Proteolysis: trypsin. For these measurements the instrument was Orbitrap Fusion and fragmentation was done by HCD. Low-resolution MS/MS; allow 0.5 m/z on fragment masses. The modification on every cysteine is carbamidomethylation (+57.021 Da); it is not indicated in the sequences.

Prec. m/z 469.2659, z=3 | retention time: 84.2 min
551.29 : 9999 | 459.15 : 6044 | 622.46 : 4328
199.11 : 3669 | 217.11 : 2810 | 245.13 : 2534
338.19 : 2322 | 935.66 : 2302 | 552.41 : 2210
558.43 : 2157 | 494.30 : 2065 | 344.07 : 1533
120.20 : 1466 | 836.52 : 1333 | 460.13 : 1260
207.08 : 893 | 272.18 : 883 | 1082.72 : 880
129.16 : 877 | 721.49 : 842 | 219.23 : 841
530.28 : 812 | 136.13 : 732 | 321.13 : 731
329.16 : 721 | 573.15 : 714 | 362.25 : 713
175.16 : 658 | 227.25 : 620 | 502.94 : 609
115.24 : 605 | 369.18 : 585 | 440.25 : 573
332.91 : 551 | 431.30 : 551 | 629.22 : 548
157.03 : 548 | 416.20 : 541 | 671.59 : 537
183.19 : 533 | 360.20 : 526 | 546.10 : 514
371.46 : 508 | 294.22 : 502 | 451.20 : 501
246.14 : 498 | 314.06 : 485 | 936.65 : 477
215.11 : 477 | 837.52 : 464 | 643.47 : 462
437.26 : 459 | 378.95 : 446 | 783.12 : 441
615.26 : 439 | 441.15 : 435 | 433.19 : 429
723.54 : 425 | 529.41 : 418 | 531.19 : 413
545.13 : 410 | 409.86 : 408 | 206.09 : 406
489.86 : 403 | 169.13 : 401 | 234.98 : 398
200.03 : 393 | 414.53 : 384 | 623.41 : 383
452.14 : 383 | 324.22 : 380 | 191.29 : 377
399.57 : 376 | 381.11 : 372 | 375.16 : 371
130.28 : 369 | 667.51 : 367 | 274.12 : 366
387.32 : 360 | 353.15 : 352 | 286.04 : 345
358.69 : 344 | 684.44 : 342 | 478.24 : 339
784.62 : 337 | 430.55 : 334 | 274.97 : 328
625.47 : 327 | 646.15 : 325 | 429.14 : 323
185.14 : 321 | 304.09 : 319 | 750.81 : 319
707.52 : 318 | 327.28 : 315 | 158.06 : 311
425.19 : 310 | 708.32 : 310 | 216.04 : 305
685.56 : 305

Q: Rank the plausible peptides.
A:
- LLPFVDVAGGVYR, almost certain

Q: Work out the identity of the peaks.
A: 551.29 (y5) | 622.46 (y6) | 199.11 (a2) | 338.19 (y2) | 935.66 (y9) | 494.30 (y4) | 120.20 (imm. F) | 836.52 (y8) | 1082.72 (y10) | 721.49 (y7) | 219.23 (y3(2+)) | 136.13 (imm. Y) | 175.16 (y1) | 227.25 (b2) | 936.65 (y9 13C) | 837.52 (y8 13C) | 437.26 (y3) | 623.41 (y6 13C) | 324.22 (b3) | 784.62 (b7)